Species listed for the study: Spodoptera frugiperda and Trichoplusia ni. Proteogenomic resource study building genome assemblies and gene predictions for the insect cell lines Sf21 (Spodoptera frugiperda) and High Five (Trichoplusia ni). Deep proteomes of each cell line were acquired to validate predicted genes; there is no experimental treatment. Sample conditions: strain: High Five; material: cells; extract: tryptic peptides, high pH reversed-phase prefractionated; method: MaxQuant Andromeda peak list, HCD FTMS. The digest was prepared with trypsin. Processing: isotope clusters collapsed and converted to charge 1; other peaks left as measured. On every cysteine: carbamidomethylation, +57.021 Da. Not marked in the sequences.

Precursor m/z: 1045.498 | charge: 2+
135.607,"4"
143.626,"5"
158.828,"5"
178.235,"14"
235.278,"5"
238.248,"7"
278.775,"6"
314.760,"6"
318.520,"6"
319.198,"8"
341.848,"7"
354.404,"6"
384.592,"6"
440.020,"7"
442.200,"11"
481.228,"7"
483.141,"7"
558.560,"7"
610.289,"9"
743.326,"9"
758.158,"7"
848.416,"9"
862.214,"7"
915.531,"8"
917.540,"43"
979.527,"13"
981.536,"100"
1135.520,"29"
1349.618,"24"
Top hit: IPSQESVDVASENDNSVTAK
Conf.: tentative, 60%
Next best: something else (tentative, 40%)
Fragment ions: 1135.520 (y11+) | 1349.618 (y13+) | 848.416 (y8+) | 319.198 (y3+)